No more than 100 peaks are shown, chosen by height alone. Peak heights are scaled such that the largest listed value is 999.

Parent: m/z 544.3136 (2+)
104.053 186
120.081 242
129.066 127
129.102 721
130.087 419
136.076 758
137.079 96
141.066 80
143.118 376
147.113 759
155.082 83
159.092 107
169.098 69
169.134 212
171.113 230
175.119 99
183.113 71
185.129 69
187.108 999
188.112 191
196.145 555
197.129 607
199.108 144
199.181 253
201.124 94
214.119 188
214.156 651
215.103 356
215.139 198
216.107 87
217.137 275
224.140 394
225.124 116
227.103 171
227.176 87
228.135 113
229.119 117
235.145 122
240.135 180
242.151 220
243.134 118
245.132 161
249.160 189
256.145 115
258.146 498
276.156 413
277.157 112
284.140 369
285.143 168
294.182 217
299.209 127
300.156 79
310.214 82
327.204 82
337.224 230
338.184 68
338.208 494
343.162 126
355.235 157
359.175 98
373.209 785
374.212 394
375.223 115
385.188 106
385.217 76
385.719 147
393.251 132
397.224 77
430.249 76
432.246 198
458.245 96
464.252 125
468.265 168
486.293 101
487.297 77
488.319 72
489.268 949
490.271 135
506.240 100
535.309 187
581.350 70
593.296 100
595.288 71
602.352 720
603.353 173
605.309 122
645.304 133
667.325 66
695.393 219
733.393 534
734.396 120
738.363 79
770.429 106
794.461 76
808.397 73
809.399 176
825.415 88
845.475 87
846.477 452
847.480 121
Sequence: QLLMIGGVEK - 0.99
Chemical formula: C48H86N12O14S; Precursor mass error: +1.8 ppm; Share of listed intensity explained: 46%; Bond coverage: 8 of 9; Species: Fusobacterium nucleatum; Measured neutral mass: 1086.613 Da
Fragment ions:
104.053	imm(M)
129.102	y1-H2O
130.087	y1-NH3
147.113	y1
214.119	internal-GGV
214.156	a2
224.140	b2-H2O
225.124	b2-NH3
228.135	internal-IGG
242.151	b2
258.146	y2-H2O
276.156	y2
277.157	y2 iso1
327.204	internal-IGGV
337.224	b3-H2O
338.208	b3-NH3
343.162	internal-GGVE
355.235	b3
359.175	internal-MIGG
375.223	y3
432.246	y4
468.265	b4-H2O
489.268	y5
490.271	y5 iso1
535.309	parent-H2O 2+
581.350	b5-H2O
602.352	y6
603.353	y6 iso1
695.393	b7-H2O
733.393	y7
734.396	y7 iso1
794.461	b8-H2O
846.477	y8
847.480	y8 iso1

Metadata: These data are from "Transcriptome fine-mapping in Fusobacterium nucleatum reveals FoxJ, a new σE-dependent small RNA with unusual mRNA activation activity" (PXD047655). Taxon: Fusobacterium nucleatum subsp. nucleatum ATCC 23726. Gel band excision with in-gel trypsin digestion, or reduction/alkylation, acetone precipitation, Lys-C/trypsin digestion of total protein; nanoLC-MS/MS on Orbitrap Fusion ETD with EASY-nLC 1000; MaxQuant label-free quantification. The sample: strain: ATCC 23726; material: cells; genome: NZ_CP028109.1. The protein sample was treated with trypsin for digestion. Spectra from Orbitrap Fusion, fragmentation method HCD.